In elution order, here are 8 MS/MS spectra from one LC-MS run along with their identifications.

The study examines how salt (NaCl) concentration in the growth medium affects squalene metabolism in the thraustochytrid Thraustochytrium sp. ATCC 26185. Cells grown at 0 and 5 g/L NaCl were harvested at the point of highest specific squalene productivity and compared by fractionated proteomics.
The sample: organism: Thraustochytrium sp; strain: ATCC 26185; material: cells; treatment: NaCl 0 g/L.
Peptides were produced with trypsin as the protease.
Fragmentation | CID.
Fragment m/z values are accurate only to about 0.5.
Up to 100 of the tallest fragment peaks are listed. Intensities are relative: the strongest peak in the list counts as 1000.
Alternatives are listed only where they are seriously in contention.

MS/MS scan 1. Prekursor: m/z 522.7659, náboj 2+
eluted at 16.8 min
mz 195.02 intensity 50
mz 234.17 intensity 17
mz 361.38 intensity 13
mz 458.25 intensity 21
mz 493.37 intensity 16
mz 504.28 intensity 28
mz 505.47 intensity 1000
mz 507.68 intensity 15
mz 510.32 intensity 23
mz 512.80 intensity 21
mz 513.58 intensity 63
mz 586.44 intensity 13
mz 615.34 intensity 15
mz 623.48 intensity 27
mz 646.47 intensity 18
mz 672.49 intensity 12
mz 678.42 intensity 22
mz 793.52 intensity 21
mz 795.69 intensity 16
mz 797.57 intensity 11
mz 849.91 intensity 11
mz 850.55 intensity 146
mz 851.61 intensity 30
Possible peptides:
  GHGFEGVVSR 90%
Assigned peaks: b3-H2O 234.17; b5-H2O 510.32; y7 793.52; y8 850.55; y8 iso1 851.61

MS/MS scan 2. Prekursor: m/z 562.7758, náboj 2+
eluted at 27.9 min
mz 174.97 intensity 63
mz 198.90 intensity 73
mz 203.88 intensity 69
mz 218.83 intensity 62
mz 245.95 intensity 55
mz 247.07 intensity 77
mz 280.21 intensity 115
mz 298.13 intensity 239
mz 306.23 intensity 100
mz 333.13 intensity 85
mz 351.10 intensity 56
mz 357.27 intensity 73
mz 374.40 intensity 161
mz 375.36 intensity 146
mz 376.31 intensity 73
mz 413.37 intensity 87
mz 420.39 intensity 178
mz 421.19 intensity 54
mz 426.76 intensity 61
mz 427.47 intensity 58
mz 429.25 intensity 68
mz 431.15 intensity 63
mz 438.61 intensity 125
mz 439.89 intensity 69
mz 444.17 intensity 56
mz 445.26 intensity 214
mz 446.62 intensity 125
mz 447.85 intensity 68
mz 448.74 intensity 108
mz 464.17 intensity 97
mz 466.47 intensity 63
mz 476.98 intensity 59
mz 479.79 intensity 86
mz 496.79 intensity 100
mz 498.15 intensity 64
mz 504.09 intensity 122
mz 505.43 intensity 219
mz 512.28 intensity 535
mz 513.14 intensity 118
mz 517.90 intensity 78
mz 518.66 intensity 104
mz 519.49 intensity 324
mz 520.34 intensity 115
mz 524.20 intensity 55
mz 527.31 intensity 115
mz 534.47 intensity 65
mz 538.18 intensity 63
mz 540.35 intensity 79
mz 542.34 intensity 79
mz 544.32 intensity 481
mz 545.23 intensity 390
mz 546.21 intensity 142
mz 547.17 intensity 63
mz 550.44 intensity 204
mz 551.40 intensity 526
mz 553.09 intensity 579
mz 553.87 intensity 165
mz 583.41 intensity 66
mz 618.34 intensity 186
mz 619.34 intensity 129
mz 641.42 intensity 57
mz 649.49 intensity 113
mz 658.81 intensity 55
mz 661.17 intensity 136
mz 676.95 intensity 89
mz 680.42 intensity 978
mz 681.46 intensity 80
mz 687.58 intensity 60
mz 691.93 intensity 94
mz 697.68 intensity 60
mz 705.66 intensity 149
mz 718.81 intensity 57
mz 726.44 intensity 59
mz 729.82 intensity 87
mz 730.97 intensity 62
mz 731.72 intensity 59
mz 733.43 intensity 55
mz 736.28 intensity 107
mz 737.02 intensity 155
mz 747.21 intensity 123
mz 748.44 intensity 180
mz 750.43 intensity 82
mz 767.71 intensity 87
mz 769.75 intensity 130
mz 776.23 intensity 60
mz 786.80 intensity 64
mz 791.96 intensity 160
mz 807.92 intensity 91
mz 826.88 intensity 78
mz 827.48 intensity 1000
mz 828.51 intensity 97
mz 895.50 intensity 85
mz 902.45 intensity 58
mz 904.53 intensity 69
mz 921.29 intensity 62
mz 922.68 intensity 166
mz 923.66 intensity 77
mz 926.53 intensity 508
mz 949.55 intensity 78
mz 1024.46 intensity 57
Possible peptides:
  TPVFEMSSAR 99%
Assigned peaks: b3-H2O 280.21; b3 298.13; y3 333.13; y4 420.39; y4 iso1 421.19; b4-H2O 427.47; b4 445.26; y9 2+ 512.28; y5 551.40; y6 680.42; y6 iso1 681.46; y7 827.48; y7 iso1 828.51; y8 926.53

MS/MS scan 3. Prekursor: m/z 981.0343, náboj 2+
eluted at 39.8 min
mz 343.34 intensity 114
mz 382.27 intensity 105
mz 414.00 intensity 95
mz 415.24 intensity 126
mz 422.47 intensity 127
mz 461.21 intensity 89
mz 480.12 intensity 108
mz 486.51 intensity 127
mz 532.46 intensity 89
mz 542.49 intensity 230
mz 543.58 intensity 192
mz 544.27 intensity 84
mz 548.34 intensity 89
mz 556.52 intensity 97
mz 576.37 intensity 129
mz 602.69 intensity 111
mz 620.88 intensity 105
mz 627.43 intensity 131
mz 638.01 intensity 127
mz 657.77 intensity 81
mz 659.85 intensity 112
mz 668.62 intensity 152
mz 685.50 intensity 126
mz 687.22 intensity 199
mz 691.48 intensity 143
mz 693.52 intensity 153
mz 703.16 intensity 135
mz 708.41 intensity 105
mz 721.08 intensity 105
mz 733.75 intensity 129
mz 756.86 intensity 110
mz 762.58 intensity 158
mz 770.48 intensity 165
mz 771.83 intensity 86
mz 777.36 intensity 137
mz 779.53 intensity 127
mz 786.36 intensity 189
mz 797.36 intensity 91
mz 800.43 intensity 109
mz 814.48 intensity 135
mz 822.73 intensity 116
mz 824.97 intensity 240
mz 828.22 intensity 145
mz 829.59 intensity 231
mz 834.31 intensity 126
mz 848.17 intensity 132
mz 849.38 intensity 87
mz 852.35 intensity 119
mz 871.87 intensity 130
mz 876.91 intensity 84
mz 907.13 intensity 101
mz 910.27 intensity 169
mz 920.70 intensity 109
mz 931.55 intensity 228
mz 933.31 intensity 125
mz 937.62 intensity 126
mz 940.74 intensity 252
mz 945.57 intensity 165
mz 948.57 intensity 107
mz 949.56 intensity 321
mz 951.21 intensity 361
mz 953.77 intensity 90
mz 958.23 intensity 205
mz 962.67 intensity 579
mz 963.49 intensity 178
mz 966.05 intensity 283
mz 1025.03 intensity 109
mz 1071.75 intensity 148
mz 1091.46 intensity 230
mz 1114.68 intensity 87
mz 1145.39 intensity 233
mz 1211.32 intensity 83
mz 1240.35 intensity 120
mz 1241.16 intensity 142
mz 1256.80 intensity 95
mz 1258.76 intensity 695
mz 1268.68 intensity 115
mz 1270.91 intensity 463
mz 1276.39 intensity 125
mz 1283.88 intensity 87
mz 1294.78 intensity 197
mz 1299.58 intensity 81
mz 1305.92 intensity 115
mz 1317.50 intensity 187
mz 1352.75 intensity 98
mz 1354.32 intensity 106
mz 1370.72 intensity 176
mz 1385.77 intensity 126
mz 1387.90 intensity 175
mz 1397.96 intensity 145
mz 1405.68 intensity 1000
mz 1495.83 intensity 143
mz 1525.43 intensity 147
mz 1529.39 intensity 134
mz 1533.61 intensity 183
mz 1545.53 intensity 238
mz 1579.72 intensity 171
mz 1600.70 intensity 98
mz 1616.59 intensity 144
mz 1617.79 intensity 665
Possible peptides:
  TLGGVKFPVEVEESQTIK 99%
Assigned peaks: y5 576.37; b7-H2O 685.50; b8 800.43; y7 834.31; y8 933.31; b12 1256.80; y11 1258.76; b13 1385.77; y12 1405.68; y13 1533.61; b15 1600.70

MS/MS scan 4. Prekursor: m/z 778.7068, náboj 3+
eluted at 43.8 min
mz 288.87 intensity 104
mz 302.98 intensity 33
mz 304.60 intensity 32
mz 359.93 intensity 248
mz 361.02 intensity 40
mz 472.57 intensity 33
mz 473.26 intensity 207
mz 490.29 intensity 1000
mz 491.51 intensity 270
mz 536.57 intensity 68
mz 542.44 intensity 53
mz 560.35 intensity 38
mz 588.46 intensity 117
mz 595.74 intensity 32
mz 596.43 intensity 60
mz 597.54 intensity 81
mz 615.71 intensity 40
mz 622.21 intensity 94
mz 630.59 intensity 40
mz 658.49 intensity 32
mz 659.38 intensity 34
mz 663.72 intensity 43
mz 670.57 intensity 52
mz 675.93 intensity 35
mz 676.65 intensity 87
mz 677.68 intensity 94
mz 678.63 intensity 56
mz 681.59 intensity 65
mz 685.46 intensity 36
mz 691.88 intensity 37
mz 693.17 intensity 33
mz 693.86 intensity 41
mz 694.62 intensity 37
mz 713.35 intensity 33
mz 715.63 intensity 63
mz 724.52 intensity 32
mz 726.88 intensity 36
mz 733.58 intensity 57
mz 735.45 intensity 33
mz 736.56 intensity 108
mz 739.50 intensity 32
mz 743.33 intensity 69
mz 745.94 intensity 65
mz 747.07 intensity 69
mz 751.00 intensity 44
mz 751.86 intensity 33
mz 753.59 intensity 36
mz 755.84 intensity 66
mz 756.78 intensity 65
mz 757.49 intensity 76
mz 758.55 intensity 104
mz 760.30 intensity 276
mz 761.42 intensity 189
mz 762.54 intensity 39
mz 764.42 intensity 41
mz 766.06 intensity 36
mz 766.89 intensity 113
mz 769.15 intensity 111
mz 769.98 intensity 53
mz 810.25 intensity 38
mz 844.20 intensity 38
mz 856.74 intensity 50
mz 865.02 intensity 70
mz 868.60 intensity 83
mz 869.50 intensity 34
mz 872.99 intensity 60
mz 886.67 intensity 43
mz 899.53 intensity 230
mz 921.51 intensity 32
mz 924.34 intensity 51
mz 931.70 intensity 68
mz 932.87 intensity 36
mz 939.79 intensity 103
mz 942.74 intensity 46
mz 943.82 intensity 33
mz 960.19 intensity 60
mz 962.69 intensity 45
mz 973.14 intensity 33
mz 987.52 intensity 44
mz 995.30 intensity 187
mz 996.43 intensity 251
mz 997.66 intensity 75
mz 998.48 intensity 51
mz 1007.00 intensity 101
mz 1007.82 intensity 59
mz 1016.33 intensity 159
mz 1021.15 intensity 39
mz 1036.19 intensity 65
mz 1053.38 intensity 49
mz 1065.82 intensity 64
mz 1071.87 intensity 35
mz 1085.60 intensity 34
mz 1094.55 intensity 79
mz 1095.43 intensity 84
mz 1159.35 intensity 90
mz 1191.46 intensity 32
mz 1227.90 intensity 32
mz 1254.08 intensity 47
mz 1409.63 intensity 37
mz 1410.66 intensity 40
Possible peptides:
  GQASIMNAAEGETSTQGLDGLGAR 90%
Assigned peaks: y5 473.26; y6 or b6 588.46; b13-H2O 2+ 622.21; y14 2+ 681.59; y15 2+ 745.94; y8 758.55; y9-H2O 868.60; y9-H2O iso1 869.50; y9 886.67; y19 2+ 939.79; y20 2+ 996.43; b21 2+ 1016.33

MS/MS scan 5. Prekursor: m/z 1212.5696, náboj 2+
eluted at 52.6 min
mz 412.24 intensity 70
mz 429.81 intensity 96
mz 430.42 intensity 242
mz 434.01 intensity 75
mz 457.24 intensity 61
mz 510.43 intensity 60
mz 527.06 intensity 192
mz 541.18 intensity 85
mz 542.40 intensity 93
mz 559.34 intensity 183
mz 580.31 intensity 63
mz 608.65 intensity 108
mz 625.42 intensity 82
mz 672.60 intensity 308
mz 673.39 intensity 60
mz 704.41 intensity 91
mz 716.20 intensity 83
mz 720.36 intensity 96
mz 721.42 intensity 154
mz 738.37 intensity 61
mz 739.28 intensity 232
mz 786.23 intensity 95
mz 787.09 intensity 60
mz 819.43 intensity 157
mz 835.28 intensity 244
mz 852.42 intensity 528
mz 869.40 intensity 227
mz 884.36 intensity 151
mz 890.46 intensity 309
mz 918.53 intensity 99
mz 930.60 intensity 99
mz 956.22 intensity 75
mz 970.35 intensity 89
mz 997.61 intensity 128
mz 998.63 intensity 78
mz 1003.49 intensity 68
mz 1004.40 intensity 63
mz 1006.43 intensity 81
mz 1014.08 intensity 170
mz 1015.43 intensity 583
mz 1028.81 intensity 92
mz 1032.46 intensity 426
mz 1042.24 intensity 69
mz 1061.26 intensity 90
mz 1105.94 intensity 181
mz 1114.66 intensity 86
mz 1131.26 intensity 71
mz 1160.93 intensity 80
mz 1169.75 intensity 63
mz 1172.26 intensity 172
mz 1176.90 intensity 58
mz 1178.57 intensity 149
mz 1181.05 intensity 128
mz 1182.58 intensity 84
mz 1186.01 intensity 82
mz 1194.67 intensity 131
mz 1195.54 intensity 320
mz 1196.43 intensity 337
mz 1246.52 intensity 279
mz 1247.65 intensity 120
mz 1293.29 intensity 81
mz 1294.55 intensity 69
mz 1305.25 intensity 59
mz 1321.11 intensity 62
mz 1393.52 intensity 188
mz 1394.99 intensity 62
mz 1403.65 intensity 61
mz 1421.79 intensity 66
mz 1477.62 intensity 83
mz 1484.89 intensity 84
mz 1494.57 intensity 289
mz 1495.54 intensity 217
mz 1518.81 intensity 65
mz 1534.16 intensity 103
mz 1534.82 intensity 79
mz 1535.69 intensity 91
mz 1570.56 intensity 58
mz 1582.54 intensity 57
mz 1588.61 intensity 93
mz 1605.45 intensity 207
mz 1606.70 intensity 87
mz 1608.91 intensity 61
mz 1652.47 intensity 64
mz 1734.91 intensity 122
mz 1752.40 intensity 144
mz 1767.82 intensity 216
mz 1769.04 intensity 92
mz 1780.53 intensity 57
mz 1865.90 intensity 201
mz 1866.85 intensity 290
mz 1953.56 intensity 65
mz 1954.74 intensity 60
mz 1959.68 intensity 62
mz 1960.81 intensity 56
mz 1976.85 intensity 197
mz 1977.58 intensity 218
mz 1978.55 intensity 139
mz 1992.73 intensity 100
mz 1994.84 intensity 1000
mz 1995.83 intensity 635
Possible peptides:
  ITQAGGEC[Carbamidomethyl]LTFDQLAM[Oxidation]LEPEGK 99%
Assigned peaks: y4-H2O 412.24; y4 430.42; b6-H2O 510.43; y5-H2O 541.18; y5 559.34; y6 672.60; y7 819.43; y15 2+ 884.36; y8 890.46; b9 930.60; y19-H2O 2+ 1032.46; b11 1178.57; y11 1246.52; y11 iso1 1247.65; y12 1393.52; b13-H2O 1403.65; b13 1421.79; y13-NH3 1477.62; y13 1494.57; y13 iso1 1495.54; b14 1534.82; b14 iso1 1535.69; b15-NH3 1588.61; b16-H2O 1734.91; y15 1767.82; b17 1865.90; b18-H2O 1976.85; b18 1994.84; b18 iso1 1995.83

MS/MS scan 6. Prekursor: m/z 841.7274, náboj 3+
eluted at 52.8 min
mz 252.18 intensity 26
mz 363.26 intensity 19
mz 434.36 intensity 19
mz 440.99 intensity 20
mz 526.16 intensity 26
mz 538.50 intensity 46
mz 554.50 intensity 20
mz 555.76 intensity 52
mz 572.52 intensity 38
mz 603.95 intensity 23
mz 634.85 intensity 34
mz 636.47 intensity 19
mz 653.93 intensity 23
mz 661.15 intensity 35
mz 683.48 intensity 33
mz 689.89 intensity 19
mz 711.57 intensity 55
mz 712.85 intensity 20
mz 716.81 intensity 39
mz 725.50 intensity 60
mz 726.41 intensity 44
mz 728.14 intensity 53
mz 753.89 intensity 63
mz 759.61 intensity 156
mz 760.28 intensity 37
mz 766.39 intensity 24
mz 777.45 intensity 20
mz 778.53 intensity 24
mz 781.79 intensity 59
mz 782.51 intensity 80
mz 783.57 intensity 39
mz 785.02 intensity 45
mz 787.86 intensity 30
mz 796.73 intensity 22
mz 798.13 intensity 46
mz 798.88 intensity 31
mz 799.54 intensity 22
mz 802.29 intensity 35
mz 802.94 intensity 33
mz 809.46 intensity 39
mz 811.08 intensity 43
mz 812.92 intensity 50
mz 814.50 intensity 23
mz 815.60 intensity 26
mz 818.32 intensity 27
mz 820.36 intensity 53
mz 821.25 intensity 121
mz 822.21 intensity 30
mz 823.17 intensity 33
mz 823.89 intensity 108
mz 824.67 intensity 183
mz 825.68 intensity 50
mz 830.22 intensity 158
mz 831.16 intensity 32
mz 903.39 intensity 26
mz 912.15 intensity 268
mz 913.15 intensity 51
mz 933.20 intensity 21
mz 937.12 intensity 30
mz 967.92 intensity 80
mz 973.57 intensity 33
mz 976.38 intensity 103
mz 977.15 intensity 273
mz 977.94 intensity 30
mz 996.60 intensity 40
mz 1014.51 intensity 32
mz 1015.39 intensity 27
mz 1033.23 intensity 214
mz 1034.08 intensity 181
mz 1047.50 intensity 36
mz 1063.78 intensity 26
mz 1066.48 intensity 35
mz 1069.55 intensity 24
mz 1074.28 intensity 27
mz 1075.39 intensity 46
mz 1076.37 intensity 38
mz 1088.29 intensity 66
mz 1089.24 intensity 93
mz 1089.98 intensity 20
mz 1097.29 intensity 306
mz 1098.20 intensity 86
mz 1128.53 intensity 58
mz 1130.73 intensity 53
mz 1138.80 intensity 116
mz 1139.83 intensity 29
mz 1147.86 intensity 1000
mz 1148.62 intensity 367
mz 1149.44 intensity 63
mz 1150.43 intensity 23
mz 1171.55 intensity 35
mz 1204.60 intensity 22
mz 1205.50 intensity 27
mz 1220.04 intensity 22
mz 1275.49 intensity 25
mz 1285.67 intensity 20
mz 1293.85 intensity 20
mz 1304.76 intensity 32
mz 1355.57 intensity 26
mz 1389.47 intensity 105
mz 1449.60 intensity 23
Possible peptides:
  TQTQLEMEIENMGGHLNAYTSR 99%
Assigned peaks: y3 363.26; y4 526.16; y11 2+ 603.95; y20-H2O 3+ 759.61; y7 824.67; y7 iso1 825.68; y16 2+ 912.15; y17-NH3 2+ or y17-H2O 2+ 967.92; y17 2+ 976.38; y18 2+ 1033.23; y10 1075.39; y10 iso1 1076.37; y19 2+ 1097.29; y20-H2O 2+ 1138.80; y20 2+ 1147.86; y13 1449.60

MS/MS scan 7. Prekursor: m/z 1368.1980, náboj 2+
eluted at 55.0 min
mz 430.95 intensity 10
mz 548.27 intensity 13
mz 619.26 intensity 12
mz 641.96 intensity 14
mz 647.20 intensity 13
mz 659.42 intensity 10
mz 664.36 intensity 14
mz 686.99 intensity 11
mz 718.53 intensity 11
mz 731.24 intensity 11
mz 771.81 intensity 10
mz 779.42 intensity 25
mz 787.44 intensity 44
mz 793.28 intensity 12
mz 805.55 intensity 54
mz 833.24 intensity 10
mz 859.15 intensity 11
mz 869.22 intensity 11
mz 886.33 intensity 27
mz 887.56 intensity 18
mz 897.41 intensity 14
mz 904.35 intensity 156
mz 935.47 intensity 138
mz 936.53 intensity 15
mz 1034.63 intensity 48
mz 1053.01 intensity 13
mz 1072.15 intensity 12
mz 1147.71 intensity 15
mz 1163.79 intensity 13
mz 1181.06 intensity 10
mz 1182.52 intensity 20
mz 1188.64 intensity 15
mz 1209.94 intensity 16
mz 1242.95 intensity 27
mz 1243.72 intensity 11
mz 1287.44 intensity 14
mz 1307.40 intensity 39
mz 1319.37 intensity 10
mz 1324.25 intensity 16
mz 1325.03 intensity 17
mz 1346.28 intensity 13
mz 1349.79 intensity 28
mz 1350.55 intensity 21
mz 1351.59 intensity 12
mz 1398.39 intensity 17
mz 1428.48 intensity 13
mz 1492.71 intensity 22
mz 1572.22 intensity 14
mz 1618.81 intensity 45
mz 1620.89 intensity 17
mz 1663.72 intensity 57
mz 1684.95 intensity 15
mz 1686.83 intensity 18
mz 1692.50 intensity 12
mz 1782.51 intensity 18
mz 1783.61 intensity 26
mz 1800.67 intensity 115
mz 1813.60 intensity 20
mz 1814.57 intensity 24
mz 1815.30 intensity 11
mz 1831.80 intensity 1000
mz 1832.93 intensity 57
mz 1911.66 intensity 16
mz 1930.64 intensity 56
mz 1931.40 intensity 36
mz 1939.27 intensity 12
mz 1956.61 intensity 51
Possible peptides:
  YVEQVADVPAGNNAC[Carbamidomethyl]LVGVDQYLLK 90%
Assigned peaks: y6 779.42; b7-H2O 787.44; b8-H2O 886.33; b8 904.35; y8 935.47; y8 iso1 936.53; y9 1034.63; y11 1307.40; y13 1492.71; y15 1663.72; b17-NH3 1783.61; b17 1800.67; y17 1831.80; y17 iso1 1832.93

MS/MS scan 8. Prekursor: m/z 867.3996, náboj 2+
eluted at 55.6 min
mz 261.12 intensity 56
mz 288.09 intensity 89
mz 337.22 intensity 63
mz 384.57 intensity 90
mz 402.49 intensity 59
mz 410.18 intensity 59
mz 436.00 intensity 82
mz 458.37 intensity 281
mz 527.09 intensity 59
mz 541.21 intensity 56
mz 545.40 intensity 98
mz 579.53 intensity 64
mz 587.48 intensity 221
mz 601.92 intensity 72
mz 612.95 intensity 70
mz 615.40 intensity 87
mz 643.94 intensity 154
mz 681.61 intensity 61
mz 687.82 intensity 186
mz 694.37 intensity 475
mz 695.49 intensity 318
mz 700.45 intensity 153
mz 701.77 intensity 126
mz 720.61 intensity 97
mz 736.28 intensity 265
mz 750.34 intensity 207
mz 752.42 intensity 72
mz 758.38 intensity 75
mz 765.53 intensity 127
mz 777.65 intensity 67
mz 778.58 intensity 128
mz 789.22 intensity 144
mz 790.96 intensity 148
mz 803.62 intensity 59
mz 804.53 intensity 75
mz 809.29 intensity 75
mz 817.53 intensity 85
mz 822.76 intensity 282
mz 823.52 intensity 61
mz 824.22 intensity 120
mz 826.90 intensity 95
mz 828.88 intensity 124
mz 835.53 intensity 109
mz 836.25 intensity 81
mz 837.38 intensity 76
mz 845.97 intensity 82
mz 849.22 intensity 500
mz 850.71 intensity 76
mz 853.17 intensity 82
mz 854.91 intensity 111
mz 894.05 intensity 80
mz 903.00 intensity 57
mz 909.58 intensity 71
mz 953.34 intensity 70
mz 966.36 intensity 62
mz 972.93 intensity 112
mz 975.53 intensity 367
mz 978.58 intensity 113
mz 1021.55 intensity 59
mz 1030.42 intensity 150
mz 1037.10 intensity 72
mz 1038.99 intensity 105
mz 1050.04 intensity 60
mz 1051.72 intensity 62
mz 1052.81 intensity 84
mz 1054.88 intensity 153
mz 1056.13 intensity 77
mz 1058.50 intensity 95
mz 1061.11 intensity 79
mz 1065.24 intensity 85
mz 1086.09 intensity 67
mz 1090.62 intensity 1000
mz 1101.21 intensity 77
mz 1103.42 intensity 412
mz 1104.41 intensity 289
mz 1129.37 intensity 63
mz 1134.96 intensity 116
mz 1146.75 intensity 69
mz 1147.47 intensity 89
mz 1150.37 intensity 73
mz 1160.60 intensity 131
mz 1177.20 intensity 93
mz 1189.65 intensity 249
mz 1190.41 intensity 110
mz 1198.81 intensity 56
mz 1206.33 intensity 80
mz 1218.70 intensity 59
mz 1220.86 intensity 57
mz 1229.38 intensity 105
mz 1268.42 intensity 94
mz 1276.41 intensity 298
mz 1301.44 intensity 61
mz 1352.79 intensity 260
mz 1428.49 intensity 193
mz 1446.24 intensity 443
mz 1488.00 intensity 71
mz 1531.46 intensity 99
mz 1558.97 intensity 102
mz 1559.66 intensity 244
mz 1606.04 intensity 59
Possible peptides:
  SFM[Oxidation]YVDDC[Carbamidomethyl]IEGILR 99%
Assigned peaks: y2 288.09; y4 458.37; b4-H2O 527.09; b4 545.40; y5 587.48; y6 700.45; y12 2+ 750.34; y13 2+ 824.22; y8 975.53; y9 1090.62; b9-H2O 1129.37; b9 1147.47; y10 1189.65; b10 1276.41; y11 1352.79; b12-H2O 1428.49; b13 1559.66